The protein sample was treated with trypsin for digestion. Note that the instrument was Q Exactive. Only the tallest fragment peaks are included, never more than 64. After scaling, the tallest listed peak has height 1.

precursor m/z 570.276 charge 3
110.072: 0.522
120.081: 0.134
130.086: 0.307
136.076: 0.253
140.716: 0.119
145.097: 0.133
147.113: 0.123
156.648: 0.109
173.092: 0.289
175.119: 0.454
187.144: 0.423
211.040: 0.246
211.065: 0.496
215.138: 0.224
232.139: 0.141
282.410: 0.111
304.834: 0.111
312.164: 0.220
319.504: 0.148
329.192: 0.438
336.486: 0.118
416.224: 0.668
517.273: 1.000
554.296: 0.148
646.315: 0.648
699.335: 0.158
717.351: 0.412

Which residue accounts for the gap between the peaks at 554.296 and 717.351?
The gap is 163.055, which matches tyrosine (Y), residue mass 163.063.

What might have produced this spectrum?
#1 TITHTYSSTAETSPGR (99%)

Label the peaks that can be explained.
y5 517.273
y4 416.224
y6 646.315
H immonium 110.072
y1 175.119
y3 329.192
a2 187.144
b6 717.351
internal TA 173.092
Y immonium 136.076
b2 215.138
y3-17 312.164
b6-18 699.335
b5 554.296
y2 232.139
internal TA-28 145.097

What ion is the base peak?
m/z 517.273, ion y5, the last 5 residues (TSPGR), charge 1+.